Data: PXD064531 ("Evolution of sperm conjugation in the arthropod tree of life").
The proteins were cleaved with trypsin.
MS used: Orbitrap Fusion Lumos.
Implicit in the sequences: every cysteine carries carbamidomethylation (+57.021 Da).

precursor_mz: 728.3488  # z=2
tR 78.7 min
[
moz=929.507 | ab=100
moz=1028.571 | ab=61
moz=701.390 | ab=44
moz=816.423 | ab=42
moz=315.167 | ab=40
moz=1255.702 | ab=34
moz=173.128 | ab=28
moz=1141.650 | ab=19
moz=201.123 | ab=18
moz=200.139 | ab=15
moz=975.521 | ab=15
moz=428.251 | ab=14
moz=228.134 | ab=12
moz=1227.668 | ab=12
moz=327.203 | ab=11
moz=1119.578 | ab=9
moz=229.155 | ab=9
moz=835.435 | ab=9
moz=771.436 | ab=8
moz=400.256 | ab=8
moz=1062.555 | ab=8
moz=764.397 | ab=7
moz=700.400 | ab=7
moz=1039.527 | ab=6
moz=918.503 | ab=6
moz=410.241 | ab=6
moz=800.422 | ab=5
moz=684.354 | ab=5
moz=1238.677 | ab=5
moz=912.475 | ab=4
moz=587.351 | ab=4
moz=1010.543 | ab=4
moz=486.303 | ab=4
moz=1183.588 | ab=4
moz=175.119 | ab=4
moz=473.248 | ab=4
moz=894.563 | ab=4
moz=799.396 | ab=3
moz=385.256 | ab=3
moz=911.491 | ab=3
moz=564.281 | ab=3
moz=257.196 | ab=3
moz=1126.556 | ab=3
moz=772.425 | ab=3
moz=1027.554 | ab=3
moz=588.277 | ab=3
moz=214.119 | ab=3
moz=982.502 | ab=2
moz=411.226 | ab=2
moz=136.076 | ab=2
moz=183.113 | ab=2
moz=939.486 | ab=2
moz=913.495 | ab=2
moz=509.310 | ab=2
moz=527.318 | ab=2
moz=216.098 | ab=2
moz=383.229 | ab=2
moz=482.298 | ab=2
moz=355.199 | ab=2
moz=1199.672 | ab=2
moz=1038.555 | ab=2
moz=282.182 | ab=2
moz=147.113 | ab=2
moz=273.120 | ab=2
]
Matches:
1. GGGTGSGFASLLM[Oxidation]ER (0.90)
PTMs: oxidation on M13 | Theoretical neutral mass: 1454.6824 Da | Explained intensity: 14% | Backbone bonds with an ion: 8 of 14 | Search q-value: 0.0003
Matched peaks: 175.119 y1; 273.120 b4; 564.281 y4; 700.400 y6-CH4SO; 764.397 y6; 771.436 y7-CH4SO; 835.435 y7; 918.503 y8-CH4SO; 975.521 y9-CH4SO; 982.502 y8; 1039.527 y9; 1062.555 y10-CH4SO; 1119.578 y11-CH4SO; 1126.556 y10; 1183.588 y11